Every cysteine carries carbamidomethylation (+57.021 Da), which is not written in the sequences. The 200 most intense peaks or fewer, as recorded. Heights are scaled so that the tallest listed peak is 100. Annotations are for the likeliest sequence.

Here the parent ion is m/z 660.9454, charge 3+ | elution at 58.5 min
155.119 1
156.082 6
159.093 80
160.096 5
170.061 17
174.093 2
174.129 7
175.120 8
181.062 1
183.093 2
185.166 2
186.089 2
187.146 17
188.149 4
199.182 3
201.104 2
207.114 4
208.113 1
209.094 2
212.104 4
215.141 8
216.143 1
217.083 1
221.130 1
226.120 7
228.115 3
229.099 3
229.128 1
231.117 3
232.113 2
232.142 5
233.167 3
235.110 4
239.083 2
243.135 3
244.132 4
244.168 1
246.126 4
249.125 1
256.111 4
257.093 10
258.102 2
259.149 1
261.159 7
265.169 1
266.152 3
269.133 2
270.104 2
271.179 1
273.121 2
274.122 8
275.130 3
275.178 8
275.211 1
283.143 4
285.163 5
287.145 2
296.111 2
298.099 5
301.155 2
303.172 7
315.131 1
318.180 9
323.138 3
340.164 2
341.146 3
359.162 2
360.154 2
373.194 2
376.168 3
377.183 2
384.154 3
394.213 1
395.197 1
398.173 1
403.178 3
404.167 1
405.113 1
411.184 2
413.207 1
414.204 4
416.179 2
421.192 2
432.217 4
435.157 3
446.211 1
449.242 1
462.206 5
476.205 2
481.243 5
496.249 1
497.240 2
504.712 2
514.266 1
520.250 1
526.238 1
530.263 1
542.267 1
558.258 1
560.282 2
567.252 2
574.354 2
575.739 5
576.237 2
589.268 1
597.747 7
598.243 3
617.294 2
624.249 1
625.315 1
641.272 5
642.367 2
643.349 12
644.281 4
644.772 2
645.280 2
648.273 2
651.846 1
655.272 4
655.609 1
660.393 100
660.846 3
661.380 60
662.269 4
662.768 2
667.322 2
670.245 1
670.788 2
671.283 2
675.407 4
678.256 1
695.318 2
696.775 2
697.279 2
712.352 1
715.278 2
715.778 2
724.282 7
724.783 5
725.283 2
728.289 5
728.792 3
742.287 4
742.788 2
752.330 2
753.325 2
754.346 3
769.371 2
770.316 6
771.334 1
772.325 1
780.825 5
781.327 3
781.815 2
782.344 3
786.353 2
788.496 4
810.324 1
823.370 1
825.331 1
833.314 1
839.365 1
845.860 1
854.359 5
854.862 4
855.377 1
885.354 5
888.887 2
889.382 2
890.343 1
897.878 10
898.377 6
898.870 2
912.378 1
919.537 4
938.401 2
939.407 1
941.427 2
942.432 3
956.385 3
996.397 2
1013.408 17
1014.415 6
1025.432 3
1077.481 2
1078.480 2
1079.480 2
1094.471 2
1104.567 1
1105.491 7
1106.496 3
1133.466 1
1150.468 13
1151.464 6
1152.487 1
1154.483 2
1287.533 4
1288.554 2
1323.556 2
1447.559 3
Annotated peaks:
- 261.159: y2 +NK
- 318.180: y3 +G
- 481.243: y4 +Y
- 641.272: y5 +C
- 770.316: y6 +E
- 885.354: y7 +D
- 956.385: y8 +A
- 1013.408: y9 +G
- 1150.468: y10 +H
- 575.739: y10 2+
- 1287.533: y11 +H
- 1447.559: y12 +C
- 724.282: y12 2+
- 780.825: y13 2+ +I
- 854.359: y14 2+ +F
- 897.878: y15 2+ +S
- 274.122: b2 +WS
- 421.192: b3 +F
- 416.179: b6 2+ +ICH
- 1025.432: b8 +HG
- 670.788: b11 2+ +ADE
- 244.132: y2-NH3
- 301.155: y3-NH3
- 624.249: y5-NH3
- 996.397: y9-NH3
- 715.278: y12-H2O 2+
- 772.325: y13-NH3 2+
- 845.860: y14-NH3 2+
- 888.887: y15-H2O 2+
- 256.111: b2-H2O
- 403.178: b3-H2O
- 1078.480: b9-H2O
- 246.126: a2
- 655.272: parent-NH3 3+
- 207.114: int. SF-CO
- 235.110: int. SF
- 270.104: int. CH-CO
- 275.130: int. HH
- 298.099: int. CH
- 405.113: int. DEC
- 411.184: int. ICH
- 435.157: int. CHH
- 558.258: int. FICH
- 159.093: immonium W
- 160.096: immonium W M+1
- 576.237: y10 2+ M+1
- 655.609: parent-NH3 3+ M+1
- 715.778: y12-H2O 2+ M+1
- 724.783: y12 2+ M+1
- 725.283: y12 2+ M+2
- 781.327: y13 2+ M+1
- 854.862: y14 2+ M+1
- 889.382: y15-H2O 2+ M+1
- 898.377: y15 2+ M+1
- 898.870: y15 2+ M+2
- 1014.415: y9 M+1
- 1079.480: b9-H2O M+1
- 1151.464: y10 M+1
Best candidate: WSFICHHGADECYGNK
Assignment confidence: 99%
Competing matches: none found
PTMs: only the fixed ones
Intensity explained: 36%
Backbone bonds with an ion: 14 of 15
Source protein: Lysosomal thiol reductase IP30 (692888, A0A8R2G8H0)
Position in protein: 94-109
Precursor neutral mass: 1979.814 Da

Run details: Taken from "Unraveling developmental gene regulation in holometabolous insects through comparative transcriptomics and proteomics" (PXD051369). The sample material stems from Bombyx mori. The sample: material: whole animal; time: egg, freshly laid (white); stage: egg. Digestion of the proteins employed trypsin. The spectra come from Orbitrap Exploris 480, and fragmentation was by HCD.